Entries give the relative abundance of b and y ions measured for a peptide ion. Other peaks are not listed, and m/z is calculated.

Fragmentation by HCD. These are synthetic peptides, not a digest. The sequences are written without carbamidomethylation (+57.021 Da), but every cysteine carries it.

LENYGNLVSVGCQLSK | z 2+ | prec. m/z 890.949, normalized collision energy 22
m/z 147.113 intensity 3 id y1
m/z 234.145 intensity 10 id y2
m/z 243.134 intensity 7 id b2
m/z 347.229 intensity 5 id y3
m/z 357.177 intensity 13 id b3
m/z 475.287 intensity 3 id y4
m/z 520.240 intensity 7 id b4
m/z 577.262 intensity 3 id b5
m/z 635.318 intensity 5 id y5
m/z 691.305 intensity 5 id b6
m/z 692.340 intensity 50 id y6
m/z 712.864 intensity 4 id y13^2
m/z 769.885 intensity 23 id y14^2
m/z 791.408 intensity 16 id y7
m/z 804.389 intensity 15 id b7
m/z 834.406 intensity 3 id y15^2
m/z 878.440 intensity 100 id y8
m/z 903.457 intensity 19 id b8
m/z 977.508 intensity 48 id y9
m/z 990.489 intensity 4 id b9
m/z 1089.557 intensity 6 id b10
m/z 1090.593 intensity 16 id y10
m/z 1146.579 intensity 1 id b11
m/z 1204.635 intensity 10 id y11
m/z 1261.657 intensity 28 id y12
m/z 1306.610 intensity 1 id b12
m/z 1424.720 intensity 8 id y13
m/z 1434.668 intensity 1 id b13
m/z 1538.763 intensity 4 id y14
m/z 1547.752 intensity 3 id b14
m/z 1634.784 intensity 2 id b15

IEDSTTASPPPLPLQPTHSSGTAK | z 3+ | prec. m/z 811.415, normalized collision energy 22
m/z 243.134 intensity 3 id b2
m/z 358.161 intensity 3 id b3
m/z 546.241 intensity 3 id b5
m/z 612.323 intensity 4 id y12^2
m/z 647.288 intensity 3 id b6
m/z 718.325 intensity 6 id b7
m/z 765.917 intensity 7 id y15^2
m/z 814.444 intensity 100 id y16^2
m/z 857.960 intensity 52 id y17^2
m/z 885.442 intensity 4 id y9
m/z 893.478 intensity 24 id y18^2
m/z 944.002 intensity 22 id y19^2
m/z 994.526 intensity 6 id y20^2
m/z 1038.042 intensity 3 id y21^2
m/z 1095.556 intensity 9 id y22^2
m/z 1209.600 intensity 1 id b12

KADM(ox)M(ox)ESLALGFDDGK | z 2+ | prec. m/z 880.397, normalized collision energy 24
m/z 147.113 intensity 14 id y1
m/z 204.134 intensity 100 id y2
m/z 315.166 intensity 57 id b3
m/z 319.161 intensity 71 id y3
m/z 434.188 intensity 43 id y4
m/z 638.278 intensity 100 id y6
m/z 751.362 intensity 71 id y7
m/z 822.399 intensity 71 id y8
m/z 935.483 intensity 29 id y9
m/z 938.396 intensity 43 id b8
m/z 1009.433 intensity 43 id b9
m/z 1022.515 intensity 43 id y10
m/z 1122.517 intensity 71 id b10
m/z 1151.558 intensity 14 id y11
m/z 1179.538 intensity 14 id b11
m/z 1326.607 intensity 14 id b12
m/z 1441.634 intensity 43 id b13
m/z 1445.629 intensity 29 id y13
m/z 1556.661 intensity 57 id b14
m/z 1631.693 intensity 29 id y15

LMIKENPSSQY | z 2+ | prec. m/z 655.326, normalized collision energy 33
m/z 182.081 intensity 42 id y1
m/z 245.132 intensity 100 id b2
m/z 310.140 intensity 26 id y2
m/z 358.216 intensity 13 id b3
m/z 365.202 intensity 3 id b6^2
m/z 397.172 intensity 11 id y3
m/z 413.728 intensity 8 id b7^2
m/z 457.244 intensity 10 id b8^2
m/z 484.204 intensity 3 id y4
m/z 486.311 intensity 5 id b4
m/z 500.760 intensity 2 id b9^2
m/z 581.257 intensity 50 id y5
m/z 615.353 intensity 22 id b5
m/z 695.299 intensity 5 id y6
m/z 729.396 intensity 76 id b6
m/z 826.449 intensity 6 id b7
m/z 913.481 intensity 16 id b8
m/z 952.437 intensity 20 id y8
m/z 1000.513 intensity 15 id b9
m/z 1065.521 intensity 31 id y9
m/z 1128.572 intensity 5 id b10
m/z 1196.562 intensity 6 id y10

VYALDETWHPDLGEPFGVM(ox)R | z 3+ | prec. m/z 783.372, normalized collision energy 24
m/z 263.139 intensity 69 id b2
m/z 334.176 intensity 44 id b3
m/z 361.686 intensity 13 id y6^2
m/z 447.260 intensity 4 id b4
m/z 617.300 intensity 6 id y11^2
m/z 685.830 intensity 9 id y12^2
m/z 722.365 intensity 18 id y6
m/z 778.869 intensity 5 id y13^2
m/z 829.393 intensity 7 id y14^2
m/z 862.402 intensity 3 id b15^2
m/z 893.914 intensity 12 id y15^2
m/z 908.429 intensity 5 id y8
m/z 951.428 intensity 47 id y16^2
m/z 1007.970 intensity 42 id y17^2
m/z 1021.514 intensity 4 id y9
m/z 1043.489 intensity 100 id y18^2
m/z 1125.020 intensity 15 id y19^2
m/z 1136.541 intensity 4 id y10
m/z 1233.593 intensity 22 id y11
m/z 1626.743 intensity 3 id b14

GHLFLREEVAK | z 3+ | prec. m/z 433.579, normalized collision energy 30
m/z 147.113 intensity 49 id y1
m/z 159.113 intensity 6 id y3^2
m/z 195.088 intensity 100 id b2
m/z 218.150 intensity 26 id y2
m/z 308.172 intensity 22 id b3
m/z 317.218 intensity 5 id y3
m/z 422.748 intensity 4 id y7^2
m/z 427.238 intensity 4 id b7^2
m/z 446.261 intensity 2 id y4
m/z 455.240 intensity 4 id b4
m/z 491.759 intensity 34 id b8^2
m/z 496.282 intensity 26 id y8^2
m/z 541.293 intensity 14 id b9^2
m/z 552.824 intensity 58 id y9^2
m/z 575.304 intensity 2 id y5
m/z 576.812 intensity 2 id b10^2
m/z 844.489 intensity 5 id y7
m/z 982.510 intensity 11 id b8
m/z 991.557 intensity 2 id y8
m/z 1081.579 intensity 4 id b9

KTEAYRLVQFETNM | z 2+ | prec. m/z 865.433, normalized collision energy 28
m/z 150.058 intensity 11 id y1
m/z 230.150 intensity 12 id b2
m/z 264.101 intensity 49 id y2
m/z 359.193 intensity 7 id b3
m/z 365.149 intensity 44 id y3
m/z 430.230 intensity 7 id b4
m/z 494.192 intensity 12 id y4
m/z 545.306 intensity 28 id b9^2
m/z 593.293 intensity 5 id b5
m/z 618.840 intensity 39 id b10^2
m/z 641.260 intensity 14 id y5
m/z 683.362 intensity 100 id b11^2
m/z 733.886 intensity 72 id b12^2
m/z 749.394 intensity 18 id b6
m/z 769.319 intensity 12 id y6
m/z 790.907 intensity 86 id b13^2
m/z 862.478 intensity 16 id b7
m/z 961.547 intensity 74 id b8
m/z 1089.605 intensity 58 id b9
m/z 1137.572 intensity 9 id y9
m/z 1236.674 intensity 23 id b10
m/z 1300.635 intensity 5 id y10
m/z 1365.716 intensity 35 id b11
m/z 1371.673 intensity 7 id y11
m/z 1466.764 intensity 7 id b12
m/z 1500.715 intensity 7 id y12
m/z 1601.763 intensity 7 id y13

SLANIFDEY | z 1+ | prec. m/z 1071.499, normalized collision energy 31
m/z 201.123 intensity 62 id b2
m/z 272.160 intensity 34 id b3
m/z 311.124 intensity 9 id y2
m/z 386.203 intensity 100 id b4
m/z 499.287 intensity 66 id b5